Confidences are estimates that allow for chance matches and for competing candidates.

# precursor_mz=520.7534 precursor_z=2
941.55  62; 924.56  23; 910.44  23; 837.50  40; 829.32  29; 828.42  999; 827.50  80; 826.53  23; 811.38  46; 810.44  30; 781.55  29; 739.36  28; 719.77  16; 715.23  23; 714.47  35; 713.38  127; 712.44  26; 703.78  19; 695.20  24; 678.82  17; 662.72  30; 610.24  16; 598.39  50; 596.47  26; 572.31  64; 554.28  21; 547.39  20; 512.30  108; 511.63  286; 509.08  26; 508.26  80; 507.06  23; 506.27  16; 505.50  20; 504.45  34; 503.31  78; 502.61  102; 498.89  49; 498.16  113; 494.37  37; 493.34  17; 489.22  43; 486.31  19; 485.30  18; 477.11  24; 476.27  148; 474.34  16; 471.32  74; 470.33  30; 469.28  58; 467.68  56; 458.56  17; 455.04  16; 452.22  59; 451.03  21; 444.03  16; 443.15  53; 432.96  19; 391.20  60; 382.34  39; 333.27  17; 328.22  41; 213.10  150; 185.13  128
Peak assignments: 469.28 -> y4 | 598.39 -> y5 +E | 713.38 -> y6 +D | 828.42 -> y7 +D | 941.55 -> y8 +L | 471.32 -> y8++ | 213.10 -> b2 +VL | 328.22 -> b3 +D | 572.31 -> b5 +DE | 837.50 -> b7 +K(+8)E | 476.27 -> b8++ +N | 452.22 -> y4-NH3 | 810.44 -> y7-H2O | 811.38 -> y7-NH3 | 554.28 -> b5-H2O | 185.13 -> a2 | 511.63 -> precursor-H2O++ | 714.47 -> y6 isotope | 829.32 -> y7 isotope
Possible identities:
1. VLDDEK(+8)ENA (0.99)
Mods: a heavy SILAC label on K6 | Molecular formula: C36[13C]6H69N9[15N]2O19 | Intensity explained: 61% | Cleavages seen: 7 of 8 | Neutral mass: 1039.492 Da

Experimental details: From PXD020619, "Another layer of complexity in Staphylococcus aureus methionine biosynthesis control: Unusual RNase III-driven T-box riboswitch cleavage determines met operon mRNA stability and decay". Derived from Staphylococcus aureus subsp. aureus str. Newman. The protein sample was treated with trypsin for digestion. The experiment used CID for fragmentation. Fragment masses are of low resolution, good to about 0.5 m/z.